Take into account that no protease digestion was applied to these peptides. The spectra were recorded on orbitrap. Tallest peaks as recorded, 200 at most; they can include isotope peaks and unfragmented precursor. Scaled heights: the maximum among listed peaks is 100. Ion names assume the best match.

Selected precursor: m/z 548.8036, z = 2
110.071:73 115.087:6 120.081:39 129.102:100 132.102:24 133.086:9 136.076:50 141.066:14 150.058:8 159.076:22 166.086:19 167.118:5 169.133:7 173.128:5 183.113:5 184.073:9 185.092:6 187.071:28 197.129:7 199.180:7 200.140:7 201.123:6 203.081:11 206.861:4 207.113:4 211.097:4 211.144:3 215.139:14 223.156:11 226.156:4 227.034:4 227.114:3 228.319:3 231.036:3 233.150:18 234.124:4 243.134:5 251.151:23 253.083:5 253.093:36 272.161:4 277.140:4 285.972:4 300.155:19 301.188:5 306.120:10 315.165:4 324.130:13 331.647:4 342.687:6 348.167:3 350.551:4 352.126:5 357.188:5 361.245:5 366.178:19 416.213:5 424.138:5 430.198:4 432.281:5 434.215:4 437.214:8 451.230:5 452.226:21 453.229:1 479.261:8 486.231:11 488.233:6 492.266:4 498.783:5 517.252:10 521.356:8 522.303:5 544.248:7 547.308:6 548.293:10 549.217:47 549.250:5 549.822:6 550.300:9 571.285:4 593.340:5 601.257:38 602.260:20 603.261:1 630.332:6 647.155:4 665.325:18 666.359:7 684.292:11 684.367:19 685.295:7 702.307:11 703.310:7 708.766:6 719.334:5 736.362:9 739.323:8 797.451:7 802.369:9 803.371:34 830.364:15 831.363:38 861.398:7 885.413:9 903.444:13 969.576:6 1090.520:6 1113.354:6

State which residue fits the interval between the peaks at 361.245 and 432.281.
Taking the difference yields 71.036, in agreement with alanine (A), residue mass 71.037.

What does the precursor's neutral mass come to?
Result 1095.593 Da; calc: (m/z − 1.00728) × 2.

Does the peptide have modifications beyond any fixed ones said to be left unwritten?
No reportable modification.

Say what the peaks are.
132.102 = y(1), 233.150 = y(2), 361.245 = y(3), 432.281 = y(4), 684.367 = y(6), 342.687 = y(6) 2+, 797.451 = y(7), 187.071 = b(2), 300.155 = b(3), 665.325 = b(6), 736.362 = b(7), 215.139 = y(2)-H2O, 666.359 = y(6)-H2O, 159.076 = a(2), 272.161 = a(3), 301.188 = int(AKT), 315.165 = int(DAK), 324.130 = int(HDA), 366.178 = int(LHD), 416.213 = int(DAKT), 437.214 = int(LHDA), 452.226 = int(HDAK), 479.261 = int(ILHD), 110.071 = imm. H, 453.229 = int(HDAK) iso1

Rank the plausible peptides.
GEILHDAKTL, 99%
Likely co-fragmented peptide: REAEDTQVF [z=2] - 166.086 = y(1), 357.188 = b(3), 486.231 = b(4), 601.257 = b(5), 702.307 = b(6), 830.364 = b(7)